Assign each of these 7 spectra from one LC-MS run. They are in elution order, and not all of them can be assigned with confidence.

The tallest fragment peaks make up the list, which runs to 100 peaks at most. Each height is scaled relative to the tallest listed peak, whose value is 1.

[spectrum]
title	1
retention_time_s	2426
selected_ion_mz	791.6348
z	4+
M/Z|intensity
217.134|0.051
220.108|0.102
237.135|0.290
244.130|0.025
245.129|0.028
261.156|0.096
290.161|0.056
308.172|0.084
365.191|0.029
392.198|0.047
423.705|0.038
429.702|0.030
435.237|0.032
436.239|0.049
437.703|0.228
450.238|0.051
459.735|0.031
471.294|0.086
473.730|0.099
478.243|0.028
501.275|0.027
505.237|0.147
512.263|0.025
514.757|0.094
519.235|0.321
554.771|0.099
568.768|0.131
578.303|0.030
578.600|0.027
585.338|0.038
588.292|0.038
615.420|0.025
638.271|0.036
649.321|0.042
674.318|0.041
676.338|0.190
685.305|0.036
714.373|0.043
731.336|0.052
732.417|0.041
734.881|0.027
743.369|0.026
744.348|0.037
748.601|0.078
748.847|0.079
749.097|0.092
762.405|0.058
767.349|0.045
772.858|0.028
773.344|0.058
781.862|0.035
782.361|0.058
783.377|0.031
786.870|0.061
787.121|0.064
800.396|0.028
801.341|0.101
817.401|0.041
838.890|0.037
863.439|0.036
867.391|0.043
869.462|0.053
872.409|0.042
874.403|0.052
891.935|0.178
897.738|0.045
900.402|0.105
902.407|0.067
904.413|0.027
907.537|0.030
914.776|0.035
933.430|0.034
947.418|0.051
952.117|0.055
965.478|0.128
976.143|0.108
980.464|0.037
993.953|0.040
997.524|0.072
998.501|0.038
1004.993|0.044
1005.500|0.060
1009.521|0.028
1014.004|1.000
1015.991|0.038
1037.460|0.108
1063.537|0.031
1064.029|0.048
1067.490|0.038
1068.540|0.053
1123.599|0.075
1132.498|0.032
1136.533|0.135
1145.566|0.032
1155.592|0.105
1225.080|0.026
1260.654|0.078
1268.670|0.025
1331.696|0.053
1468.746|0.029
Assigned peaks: y2 +NK 261.156; y4 +PL 471.294; y5 +N 585.338; y6 +F 732.417; y7 +H 869.462; y7^2+ 435.237; y9 +GA 997.524; y11 +SA 1155.592; y11^2+ 578.303; y12 +I 1268.670; y14^2+ +GC[Carbamidomethyl] 743.369; y15^2+ +N 800.396; y19^2+ 993.953; y20^2+ +F 1067.490; y26^3+ 952.117; y27^4+ +H 748.601; b3 +GLH 308.172; b4 +G 365.191; b5 +F 512.263; b6 +H 649.321; b7 +I 762.405; b8^2+ +H 450.238; b9^2+ +E 514.757; b10^2+ +F 588.292; b12^2+ +GD 674.318; b13^2+ +N 731.336; b14^2+ +T 781.862; b15^2+ +N 838.890; b16^2+ +G 867.391; b16^3+ 578.600; b17^2+ +C[Carbamidomethyl] 947.418; b25^3+ 897.738; y2-NH3 244.130; b3-H2O 290.161; b14-H2O^2+ 772.858; b14-NH3^2+ 773.344; parent-NH3^4+ 786.870; y27^4+ iso1 748.847; y27^4+ iso2 749.097; b14^2+ iso1 782.361; parent-NH3^4+ iso1 787.121
Peptide: GLHGFHIHEFGDNTNGC[Carbamidomethyl]ISAGAHFNPLNK as its M+2 isotope 90%
Share of listed intensity explained: 29%
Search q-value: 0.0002

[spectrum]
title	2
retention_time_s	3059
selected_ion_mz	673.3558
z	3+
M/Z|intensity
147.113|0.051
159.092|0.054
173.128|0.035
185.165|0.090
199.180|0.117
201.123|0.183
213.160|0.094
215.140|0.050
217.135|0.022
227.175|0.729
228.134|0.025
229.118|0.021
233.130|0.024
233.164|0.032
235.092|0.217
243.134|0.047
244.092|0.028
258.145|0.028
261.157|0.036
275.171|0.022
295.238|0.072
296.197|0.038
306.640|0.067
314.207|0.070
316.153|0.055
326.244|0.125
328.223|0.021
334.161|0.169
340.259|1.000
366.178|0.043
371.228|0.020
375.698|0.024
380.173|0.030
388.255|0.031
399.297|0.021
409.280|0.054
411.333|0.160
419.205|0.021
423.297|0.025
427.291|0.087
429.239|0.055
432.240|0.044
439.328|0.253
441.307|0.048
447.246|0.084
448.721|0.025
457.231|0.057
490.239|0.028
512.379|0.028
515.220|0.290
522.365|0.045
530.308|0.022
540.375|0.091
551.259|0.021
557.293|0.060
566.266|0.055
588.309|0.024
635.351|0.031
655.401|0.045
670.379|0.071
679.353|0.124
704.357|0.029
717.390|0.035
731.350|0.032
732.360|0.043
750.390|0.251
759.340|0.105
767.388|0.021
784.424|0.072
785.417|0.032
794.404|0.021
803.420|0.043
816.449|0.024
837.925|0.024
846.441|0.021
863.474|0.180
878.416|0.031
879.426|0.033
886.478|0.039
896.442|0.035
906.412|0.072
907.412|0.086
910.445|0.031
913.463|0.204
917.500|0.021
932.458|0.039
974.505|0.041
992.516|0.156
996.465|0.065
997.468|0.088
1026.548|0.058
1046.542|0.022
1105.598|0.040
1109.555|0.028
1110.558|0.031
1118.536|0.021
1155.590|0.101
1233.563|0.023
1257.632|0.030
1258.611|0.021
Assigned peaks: y1 +K 147.113; y2 +N 261.157; y5 +D[Dehydrated]HA 566.266; y6 +L 679.353; y7 +A 750.390; y7^2+ 375.698; y8 +I 863.474; y8^2+ 432.240; y9 +E 992.516; y10 +L 1105.598; b3 +KLE 371.228; b5 +AD 557.293; b6 +I 670.379; b7 +N 784.424; b8 +E 913.463; b8^2+ 457.231; b9 +L 1026.548; b10 +E 1155.590; y8-NH3 846.441; y9-H2O 974.505; b7-NH3 767.388; b8-NH3 896.442; b8-NH3^2+ 448.721; int. ALD[Dehydrated]H 419.205
Peptide: KLEADINELEIALD[Dehydrated]HANK 85%
Share of listed intensity explained: 23%
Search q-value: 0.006

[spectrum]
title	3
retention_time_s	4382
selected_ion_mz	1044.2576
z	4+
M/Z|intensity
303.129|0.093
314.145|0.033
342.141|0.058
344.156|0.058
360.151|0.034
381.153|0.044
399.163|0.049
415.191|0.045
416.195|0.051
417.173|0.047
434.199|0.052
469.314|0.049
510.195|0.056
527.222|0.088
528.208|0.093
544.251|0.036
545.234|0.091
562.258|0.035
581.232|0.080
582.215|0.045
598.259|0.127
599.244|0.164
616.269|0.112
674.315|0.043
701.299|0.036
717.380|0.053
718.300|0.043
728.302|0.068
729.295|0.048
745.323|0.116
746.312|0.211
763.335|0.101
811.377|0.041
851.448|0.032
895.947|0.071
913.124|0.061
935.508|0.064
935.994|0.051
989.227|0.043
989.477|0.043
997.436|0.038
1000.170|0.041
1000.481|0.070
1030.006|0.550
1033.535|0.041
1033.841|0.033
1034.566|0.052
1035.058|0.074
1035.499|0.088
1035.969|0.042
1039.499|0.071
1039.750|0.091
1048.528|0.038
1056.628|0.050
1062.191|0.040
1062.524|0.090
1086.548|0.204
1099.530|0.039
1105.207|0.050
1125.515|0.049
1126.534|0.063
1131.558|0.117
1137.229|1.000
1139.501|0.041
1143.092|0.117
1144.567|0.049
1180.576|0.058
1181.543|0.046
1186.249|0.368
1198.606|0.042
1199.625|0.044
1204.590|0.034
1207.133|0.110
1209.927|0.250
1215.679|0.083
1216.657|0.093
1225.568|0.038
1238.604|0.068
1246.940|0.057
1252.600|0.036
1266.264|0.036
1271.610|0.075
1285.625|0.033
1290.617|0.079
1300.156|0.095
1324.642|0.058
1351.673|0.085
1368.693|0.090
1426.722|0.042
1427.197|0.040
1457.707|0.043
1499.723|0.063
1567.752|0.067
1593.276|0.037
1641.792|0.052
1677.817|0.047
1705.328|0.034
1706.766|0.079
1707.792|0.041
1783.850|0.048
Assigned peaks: y9 1048.528; y13^2+ 717.380; y16^2+ +PME 895.947; y19^2+ +PGN 1030.006; y20^2+ +L 1086.548; y21^2+ +I 1143.092; y22^2+ +Q 1207.133; y23^2+ +W 1300.156; y24^2+ +H 1368.693; y26^2+ +FD 1499.723; y26^3+ 1000.170; y28^3+ +SV 1062.191; y30^2+ +PQ 1705.328; y30^3+ 1137.229; y31^3+ +F 1186.249; y32^3+ +A 1209.927; y33^3+ +Q 1252.600; y34^3+ +G 1271.610; y35^3+ +G 1290.617; b3 +SNT 303.129; b4 +G 360.151; b5 +G 417.173; b6 +Q 545.234; b7 +A 616.269; b8 +F 763.335; y22-NH3^2+ 1198.606; b4-H2O 342.141; b5-H2O 399.163; b6-H2O 527.222; b6-NH3 528.208; b7-H2O 598.259; b7-NH3 599.244; b8-H2O 745.323; b8-NH3 746.312; parent-NH3^4+ 1039.499; int. GGQA 314.145; int. TGGQ 344.156; int. PQSVFD 674.315; parent-NH3^4+ iso1 1039.750; y28^3+ iso1 1062.524
Peptide: SNTGGQAFPQSVFDHWQILPGNPMEAGTRPYGIVQDTR as its M+2 isotope 90%
Share of listed intensity explained: 62%
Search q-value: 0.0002

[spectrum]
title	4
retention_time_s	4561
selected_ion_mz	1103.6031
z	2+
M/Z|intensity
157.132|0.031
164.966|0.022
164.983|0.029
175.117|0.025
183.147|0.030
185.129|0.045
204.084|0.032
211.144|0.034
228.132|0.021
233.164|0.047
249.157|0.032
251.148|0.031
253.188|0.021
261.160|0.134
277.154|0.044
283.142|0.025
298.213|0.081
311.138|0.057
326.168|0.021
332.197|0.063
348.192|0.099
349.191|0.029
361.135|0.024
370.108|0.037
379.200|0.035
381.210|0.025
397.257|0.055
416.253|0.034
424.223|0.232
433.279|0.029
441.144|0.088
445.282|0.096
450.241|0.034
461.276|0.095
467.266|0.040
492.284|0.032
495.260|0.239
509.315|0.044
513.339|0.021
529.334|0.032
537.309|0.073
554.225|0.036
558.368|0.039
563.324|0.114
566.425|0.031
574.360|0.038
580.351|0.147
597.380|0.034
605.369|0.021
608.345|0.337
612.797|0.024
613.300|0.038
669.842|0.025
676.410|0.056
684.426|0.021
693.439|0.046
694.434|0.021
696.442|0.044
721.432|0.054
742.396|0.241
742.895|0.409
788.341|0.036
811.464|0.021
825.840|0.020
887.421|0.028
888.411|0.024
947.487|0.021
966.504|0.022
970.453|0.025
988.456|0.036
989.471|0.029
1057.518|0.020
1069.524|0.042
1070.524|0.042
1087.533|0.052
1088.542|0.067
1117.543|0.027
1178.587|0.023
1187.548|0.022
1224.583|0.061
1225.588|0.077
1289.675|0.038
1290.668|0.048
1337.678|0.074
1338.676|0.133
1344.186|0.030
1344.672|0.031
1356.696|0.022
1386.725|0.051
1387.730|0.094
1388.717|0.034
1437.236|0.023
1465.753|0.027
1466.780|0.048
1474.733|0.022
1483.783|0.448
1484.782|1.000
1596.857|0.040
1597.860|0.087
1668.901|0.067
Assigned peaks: y3 +HIK 397.257; y5 +TV 597.380; y6 +V 696.442; y7 +D 811.464; y11 1289.675; y12 +P 1386.725; y13 +P 1483.783; y13^2+ 742.396; y14 +L 1596.857; b2 +LF 261.160; b3 +Y 424.223; b4 +L 537.309; b5 +A 608.345; b6 +L 721.432; y5-NH3 580.351; a2 233.164; a4 509.315; a6 693.439; int. LAL 298.213; int. YLA 348.192; int. YLAL 461.276; int. FYLA 495.260; y13^2+ iso1 742.895; y11 iso1 1290.668; y12 iso1 1387.730; y13 iso1 1484.782; y14 iso1 1597.860
Peptide: LFYLALPPSVYEDVTVHIK as its M+2 isotope 99%
Share of listed intensity explained: 61%
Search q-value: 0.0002

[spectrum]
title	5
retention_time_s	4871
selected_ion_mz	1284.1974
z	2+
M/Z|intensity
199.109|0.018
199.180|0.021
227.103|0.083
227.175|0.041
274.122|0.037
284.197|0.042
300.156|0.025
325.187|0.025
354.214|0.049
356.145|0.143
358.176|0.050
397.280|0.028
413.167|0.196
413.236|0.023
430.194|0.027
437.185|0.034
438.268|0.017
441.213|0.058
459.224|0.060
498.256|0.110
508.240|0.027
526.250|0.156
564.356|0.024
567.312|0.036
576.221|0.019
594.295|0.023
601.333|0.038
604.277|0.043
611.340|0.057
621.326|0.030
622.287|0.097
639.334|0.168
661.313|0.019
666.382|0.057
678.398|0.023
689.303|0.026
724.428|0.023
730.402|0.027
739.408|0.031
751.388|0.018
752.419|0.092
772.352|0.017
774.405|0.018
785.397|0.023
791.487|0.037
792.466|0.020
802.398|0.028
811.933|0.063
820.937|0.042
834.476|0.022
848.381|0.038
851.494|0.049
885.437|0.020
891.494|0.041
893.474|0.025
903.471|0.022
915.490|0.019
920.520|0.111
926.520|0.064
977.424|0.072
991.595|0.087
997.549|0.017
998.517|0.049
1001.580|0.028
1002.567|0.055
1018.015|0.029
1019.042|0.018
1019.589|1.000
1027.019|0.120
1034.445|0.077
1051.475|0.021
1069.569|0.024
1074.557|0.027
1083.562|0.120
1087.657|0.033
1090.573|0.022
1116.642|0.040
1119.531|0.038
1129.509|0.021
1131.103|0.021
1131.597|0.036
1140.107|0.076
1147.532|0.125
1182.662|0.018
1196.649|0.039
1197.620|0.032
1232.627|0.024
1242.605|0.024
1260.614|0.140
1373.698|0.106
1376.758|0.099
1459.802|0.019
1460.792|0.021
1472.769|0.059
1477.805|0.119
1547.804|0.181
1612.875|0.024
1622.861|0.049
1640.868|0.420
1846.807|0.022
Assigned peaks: y9 926.520; y14 1547.804; b4 354.214; b6 +PL 564.356; b7 +N 678.398; b8 +L 791.487; b9 +E 920.520; b10 +V 1019.589; b11 +P 1116.642; b13 +PY 1376.758; b14 +T 1477.805; b14^2+ 739.408; b15 +Y 1640.868; b15^2+ 820.937; b18^2+ +PEE 998.517; b19^2+ +G 1027.019; b20^2+ +L 1083.562; b21^2+ +L 1140.107; b22^2+ +I 1196.649; b10-H2O 1001.580; b10-NH3 1002.567; b14-H2O 1459.802; b14-NH3 1460.792; b14-H2O^2+ 730.402; b15-H2O 1622.861; b15-H2O^2+ 811.933; b19-H2O^2+ 1018.015; b20-H2O^2+ 1074.557; b21-H2O^2+ 1131.103; b21-NH3^2+ 1131.597; a10 991.595; a15 1612.875; int. PE-CO 199.109; int. LL-CO 199.180; int. PE 227.103; int. LL 227.175; int. GLL 284.197; int. EGL 300.156; int. PLN 325.187; int. PEE 356.145; int. PPY 358.176; int. GLLI 397.280; int. PEEG 413.167; int. PPYT 459.224; int. PEEGL 526.250; int. PLNLE 567.312; int. PPYTY 622.287; int. PEEGLL 639.334; int. PLNLEV 666.382
Peptide: KGPAPLNLEVPPYTYPEEGLLIVG as its M+1 isotope 99%
Share of listed intensity explained: 69%
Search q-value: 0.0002

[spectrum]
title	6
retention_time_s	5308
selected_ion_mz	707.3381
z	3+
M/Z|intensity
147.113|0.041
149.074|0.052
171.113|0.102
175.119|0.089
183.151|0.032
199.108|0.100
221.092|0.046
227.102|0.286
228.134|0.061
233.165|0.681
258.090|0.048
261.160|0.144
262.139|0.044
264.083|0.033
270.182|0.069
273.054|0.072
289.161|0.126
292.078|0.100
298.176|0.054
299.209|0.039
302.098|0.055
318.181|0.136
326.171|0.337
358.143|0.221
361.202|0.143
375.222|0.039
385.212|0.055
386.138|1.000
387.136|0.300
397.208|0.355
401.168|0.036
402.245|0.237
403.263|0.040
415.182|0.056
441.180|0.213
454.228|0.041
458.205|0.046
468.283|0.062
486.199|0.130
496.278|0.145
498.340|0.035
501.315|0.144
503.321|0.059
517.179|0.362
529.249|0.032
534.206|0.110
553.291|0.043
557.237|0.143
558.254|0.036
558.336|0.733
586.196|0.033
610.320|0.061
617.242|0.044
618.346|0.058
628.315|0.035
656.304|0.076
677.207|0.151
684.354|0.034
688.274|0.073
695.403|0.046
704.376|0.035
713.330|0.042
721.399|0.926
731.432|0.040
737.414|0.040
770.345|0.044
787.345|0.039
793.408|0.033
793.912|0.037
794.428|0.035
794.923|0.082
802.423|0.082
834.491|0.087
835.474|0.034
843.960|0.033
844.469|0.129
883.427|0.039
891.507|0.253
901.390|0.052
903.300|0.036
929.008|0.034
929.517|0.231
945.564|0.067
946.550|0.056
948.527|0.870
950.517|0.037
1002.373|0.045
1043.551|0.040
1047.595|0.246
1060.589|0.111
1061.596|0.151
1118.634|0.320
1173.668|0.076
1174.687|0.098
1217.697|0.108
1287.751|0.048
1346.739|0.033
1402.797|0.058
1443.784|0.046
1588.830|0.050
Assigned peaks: y1 +R 175.119; y2 +N 289.161; y3 +L 402.245; y4 +V 501.315; y5 +G 558.336; y6 +Y 721.399; y6^2+ 361.202; y7 +I 834.491; y8 +G 891.507; y9 +G 948.527; y10 +V 1047.595; y11 +A 1118.634; y12 +V 1217.697; y13 +E 1346.739; y14 +P 1443.784; y15^2+ +C[Carbamidomethyl] 802.423; b2 +C[Pyro-carbamidomethyl]E 273.054; b3 +I 386.138; b4 +M 517.179; b5 +C[Carbamidomethyl] 677.207; b7 +PE 903.300; b8 +V 1002.373; y6-NH3 704.376; y15-H2O^2+ 793.408; y15-NH3^2+ 793.912; a3 358.143; int. VA 171.113; int. PE-CO 199.108; int. YG 221.092; int. PE 227.102; int. LN 228.134; int. C[Carbamidomethyl]P 258.090; int. MC[Carbamidomethyl]-CO 264.083; int. VAV 270.182; int. MC[Carbamidomethyl] 292.078; int. PEV 326.171; int. C[Carbamidomethyl]PE 387.136; int. PEVA 397.208; int. C[Carbamidomethyl]PEV 486.199; int. PEVAV 496.278; int. EIMC[Carbamidomethyl] 534.206
Peptide: C[Pyro-carbamidomethyl]EIMC[Carbamidomethyl]PEVAVGGIYGVLNR 75%

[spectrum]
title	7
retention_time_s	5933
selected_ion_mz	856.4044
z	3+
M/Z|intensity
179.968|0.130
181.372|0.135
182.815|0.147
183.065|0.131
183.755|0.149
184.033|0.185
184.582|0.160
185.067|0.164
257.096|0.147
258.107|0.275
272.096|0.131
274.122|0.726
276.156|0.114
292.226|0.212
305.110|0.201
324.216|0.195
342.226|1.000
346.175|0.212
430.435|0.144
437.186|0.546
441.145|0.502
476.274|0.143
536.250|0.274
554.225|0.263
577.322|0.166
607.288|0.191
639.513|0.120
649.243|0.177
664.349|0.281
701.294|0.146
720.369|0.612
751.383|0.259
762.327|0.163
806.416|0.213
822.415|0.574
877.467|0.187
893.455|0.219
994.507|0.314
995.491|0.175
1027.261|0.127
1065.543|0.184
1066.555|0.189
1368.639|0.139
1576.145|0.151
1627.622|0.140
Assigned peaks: y2 +EK 276.156; y4 +SL 476.274; y5 +T 577.322; y6 +S 664.349; y7 +S 751.383; y8 +A 822.415; y9 +A 893.455; y10 +T 994.507; y11 +A 1065.543; b2 +LC[Carbamidomethyl] 274.122; b3 +Y 437.186; b4 +V 536.250; b5 +A 607.288; b6 +L 720.369; b11 1368.639; int. EQ 258.107; y11 iso1 1066.555
Peptide: LC[Carbamidomethyl]YVALDFEQEMATAASSTSLEK as its M+3 isotope 98%
Share of listed intensity explained: 47%
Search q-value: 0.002

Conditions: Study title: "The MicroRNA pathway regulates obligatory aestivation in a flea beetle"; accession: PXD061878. Sample origin: Psylliodes chrysocephalus. Sample details: material: whole body, adult females (pool of 4). Proteins were subjected to digestion with trypsin. The peptide ions were fragmented by HCD; the mass spectrometer was Q Exactive.